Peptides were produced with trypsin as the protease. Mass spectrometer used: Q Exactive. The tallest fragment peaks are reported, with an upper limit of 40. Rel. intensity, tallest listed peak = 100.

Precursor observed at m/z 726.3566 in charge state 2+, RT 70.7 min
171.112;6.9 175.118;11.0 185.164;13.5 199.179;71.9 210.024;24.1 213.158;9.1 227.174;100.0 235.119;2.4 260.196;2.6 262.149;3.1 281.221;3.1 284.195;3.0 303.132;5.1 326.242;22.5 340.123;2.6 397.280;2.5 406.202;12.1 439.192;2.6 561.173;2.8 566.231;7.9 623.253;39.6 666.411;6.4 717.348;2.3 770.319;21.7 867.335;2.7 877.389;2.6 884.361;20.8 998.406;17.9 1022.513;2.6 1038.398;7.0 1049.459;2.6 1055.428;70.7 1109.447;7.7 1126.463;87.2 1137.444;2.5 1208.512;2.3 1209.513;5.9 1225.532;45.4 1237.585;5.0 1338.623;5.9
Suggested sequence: ILVAGNNFGC[Carbamidomethyl]GSSR
Estimated probability: 0.99
Other candidates: none found
Molecular formula: C60H98N20O20S; Monoisotopic mass: 1450.6987 Da; Precursor error: -0.0 ppm; Share of listed intensity explained: 89%; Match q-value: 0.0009; Order taken from the database: G11-S12
Explained peaks: {"b_2": 227.174, "y_11": 1126.463, "a_2": 199.179, "y_10": 1055.428, "y_12": 1225.532, "y_6": 623.253, "b_3": 326.242, "y_7": 770.319, "y_8": 884.361, "y_9": 998.406, "int. LV-CO": 185.164, "y_4": 406.202, "y_1": 175.118, "int. LV": 213.158, "y_5": 566.231, "y_11-NH3": 1109.447, "y_10-NH3": 1038.398, "int. VA": 171.112, "y_13": 1338.623, "y_2": 262.149, "int. LVA": 284.195, "y_8-NH3": 867.335, "b_4": 397.280, "prec-H2O^2": 717.348, "y_12-NH3": 1208.512}